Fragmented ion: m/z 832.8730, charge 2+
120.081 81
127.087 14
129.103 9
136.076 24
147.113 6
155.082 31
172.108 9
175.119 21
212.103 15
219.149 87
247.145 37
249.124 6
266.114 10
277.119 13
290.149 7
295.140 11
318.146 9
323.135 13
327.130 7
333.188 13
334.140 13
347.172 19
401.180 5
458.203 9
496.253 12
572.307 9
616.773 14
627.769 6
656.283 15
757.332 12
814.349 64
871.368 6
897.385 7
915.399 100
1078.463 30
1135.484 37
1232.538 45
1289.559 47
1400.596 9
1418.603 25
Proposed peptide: VFEGPGYTGTC(cam)YGTR
Probability: 99%
Modifications: carbamidomethylation on C11; Chemical formula: C73H105N19O24S; Error: +0.8 ppm; Matched intensity: 87%; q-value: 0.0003; Observed mass: 1663.731 Da; Residues whose order the peaks leave open: V1-F2, G13-T14
Annotated peaks: 175.119 (y1); 333.188 (y3); 496.253 (y4); 656.283 (y5); 757.332 (y6); 814.349 (y7); 915.399 (y8); 458.203 (y8^2); 1078.463 (y9); 1135.484 (y10); 1232.538 (y11); 616.773 (y11^2); 1289.559 (y12); 1418.603 (y13); 247.145 (b2); 897.385 (y8-H2O); 1400.596 (y13-H2O); 219.149 (a2); 127.087 (internal GP-CO); 155.082 (internal GP); 212.103 (internal GPG); 249.124 (internal FE-CO); 277.119 (internal FE); 318.146 (internal PGY); 334.140 (internal FEG); 120.081 (immonium F); 136.076 (immonium Y)

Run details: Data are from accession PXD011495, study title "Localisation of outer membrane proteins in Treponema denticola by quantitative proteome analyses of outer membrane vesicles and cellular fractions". This one is from Treponema denticola ATCC 35405. Conditions of this sample: strain: ATCC 35405. The enzyme used for digestion was trypsin. Precursors were fragmented using HCD; instrument: Q Exactive.